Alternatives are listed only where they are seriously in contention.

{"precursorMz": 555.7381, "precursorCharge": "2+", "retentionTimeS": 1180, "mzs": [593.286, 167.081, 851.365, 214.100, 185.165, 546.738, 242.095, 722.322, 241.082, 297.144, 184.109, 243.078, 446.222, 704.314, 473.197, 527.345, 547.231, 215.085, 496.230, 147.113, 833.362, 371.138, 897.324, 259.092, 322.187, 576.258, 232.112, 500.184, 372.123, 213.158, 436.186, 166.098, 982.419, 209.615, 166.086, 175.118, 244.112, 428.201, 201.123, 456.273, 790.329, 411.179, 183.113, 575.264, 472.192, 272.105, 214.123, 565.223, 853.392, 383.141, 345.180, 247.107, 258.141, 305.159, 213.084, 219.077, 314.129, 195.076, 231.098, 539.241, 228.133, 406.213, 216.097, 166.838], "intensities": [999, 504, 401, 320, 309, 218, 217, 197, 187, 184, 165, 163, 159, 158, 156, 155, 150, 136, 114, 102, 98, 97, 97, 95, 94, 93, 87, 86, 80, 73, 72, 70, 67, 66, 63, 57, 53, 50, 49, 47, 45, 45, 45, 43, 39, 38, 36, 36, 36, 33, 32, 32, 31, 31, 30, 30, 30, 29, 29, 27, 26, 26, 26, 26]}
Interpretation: QMEEPC[+71.0371]RF, probability 90%
Mods: propionamide on C6
Monoisotopic mass: 1109.4634 Da
Precursor mass error: -1.6 ppm
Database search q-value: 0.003
Source protein: Glycodelin (PAEP, P09466)
Residues: 173-180
Observed mass: 1109.462 Da
Marked peaks: 166.09 = y_1 +F | 322.19 = y_2 +R | 496.23 = y_3 +C[+71.0371] | 593.29 = y_4 +P | 297.14 = y_4++ | 722.32 = y_5 +E | 851.37 = y_6 +E | 982.42 = y_7 +M | 473.20 = b_7++ | 305.16 = y_2-NH3 | 576.26 = y_4-NH3 | 704.31 = y_5-H2O | 833.36 = y_6-H2O | 242.10 = b_2-H2O | 243.08 = b_2-NH3 | 371.14 = b_3-H2O | 372.12 = b_3-NH3 | 500.18 = b_4-H2O | 232.11 = a_2 | 546.74 = precursor-H2O++ | 547.23 = precursor-NH3++ | 231.10 = internal-EE-CO | 241.08 = internal-EE-H2O | 244.11 = internal-PC[+71.0371]-CO | 259.09 = internal-EE | 272.11 = internal-PC[+71.0371]

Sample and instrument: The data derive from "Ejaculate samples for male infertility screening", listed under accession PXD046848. Taxonomy: Homo sapiens. Protein digestion was performed with trypsin. Acquisition instrument: Q Exactive HF.